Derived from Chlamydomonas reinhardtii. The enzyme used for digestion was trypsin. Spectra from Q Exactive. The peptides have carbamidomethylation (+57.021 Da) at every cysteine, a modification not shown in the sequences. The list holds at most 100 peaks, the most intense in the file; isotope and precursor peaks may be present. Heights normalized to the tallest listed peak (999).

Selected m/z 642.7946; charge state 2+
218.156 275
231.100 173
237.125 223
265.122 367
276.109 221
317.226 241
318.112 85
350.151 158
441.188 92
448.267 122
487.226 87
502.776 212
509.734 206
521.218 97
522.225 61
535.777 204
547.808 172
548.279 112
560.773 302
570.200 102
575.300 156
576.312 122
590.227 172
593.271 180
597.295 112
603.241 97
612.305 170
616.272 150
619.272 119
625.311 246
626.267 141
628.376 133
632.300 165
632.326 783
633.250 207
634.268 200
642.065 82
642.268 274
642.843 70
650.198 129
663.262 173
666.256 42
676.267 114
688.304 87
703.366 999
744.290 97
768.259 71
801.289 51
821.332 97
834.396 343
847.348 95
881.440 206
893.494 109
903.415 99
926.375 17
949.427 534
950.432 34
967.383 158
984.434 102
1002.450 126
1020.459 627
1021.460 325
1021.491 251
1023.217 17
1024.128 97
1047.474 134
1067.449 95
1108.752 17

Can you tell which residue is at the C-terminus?
K, lysine.

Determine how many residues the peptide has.
12 residues in total.

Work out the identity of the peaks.
703.366: y7, 632.326: y6, 1020.459: y10, 949.427: y9, 265.122: b2, 834.396: y8, 1021.460: y10 13C, 237.125: a2, 634.268: precursor-NH3^2, 575.300: y5, 1002.450: y10-H2O, 1067.449: b10, 318.112: internal-ADM, 950.432: y9 13C

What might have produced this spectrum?
  TYADMAGEEVAK (99%)

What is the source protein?
CR057 protein (CHLRE_03g172300v5, Q84X74), residues 144 to 155.